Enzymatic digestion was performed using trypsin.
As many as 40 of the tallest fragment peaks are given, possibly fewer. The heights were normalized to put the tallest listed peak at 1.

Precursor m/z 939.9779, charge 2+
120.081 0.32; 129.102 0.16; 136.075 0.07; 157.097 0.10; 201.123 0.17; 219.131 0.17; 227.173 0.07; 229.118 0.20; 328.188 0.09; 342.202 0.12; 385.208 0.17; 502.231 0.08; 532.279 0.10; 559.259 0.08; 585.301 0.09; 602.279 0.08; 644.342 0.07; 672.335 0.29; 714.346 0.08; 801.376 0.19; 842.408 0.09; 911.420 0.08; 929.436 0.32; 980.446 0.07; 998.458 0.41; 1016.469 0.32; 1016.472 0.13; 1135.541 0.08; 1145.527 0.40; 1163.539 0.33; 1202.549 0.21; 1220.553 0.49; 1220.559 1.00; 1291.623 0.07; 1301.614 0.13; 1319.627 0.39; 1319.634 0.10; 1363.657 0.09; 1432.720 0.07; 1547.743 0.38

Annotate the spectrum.
219.131 [y2], 502.231 [b5], 672.335 [b7], 801.376 [b8], 929.436 [b9], 1016.469 [b10], 1163.539 [b11], 1220.559 [b12], 1319.627 [b13], 1432.720 [b14], 1547.743 [b15], 201.123 [y2-H2O], 911.420 [b9-H2O], 998.458 [b10-H2O], 1145.527 [b11-H2O], 1202.549 [b12-H2O], 1301.614 [b13-H2O], 157.097 [a2], 644.342 [a7], 1135.541 [a11], 229.118 [int(LD)], 328.188 [int(VLD)], 342.202 [int(LDI)], 385.208 [int(GVLD)], 585.301 [int(PGPYGI)], 120.081 [F immonium], 136.075 [Y immonium]

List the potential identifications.
SPGPYGIEQSFGVLDILS [0.99]

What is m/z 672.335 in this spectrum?
The ion b7 accounts for m/z 672.335: the first 7 residues (SPGPYGI), charge 1+.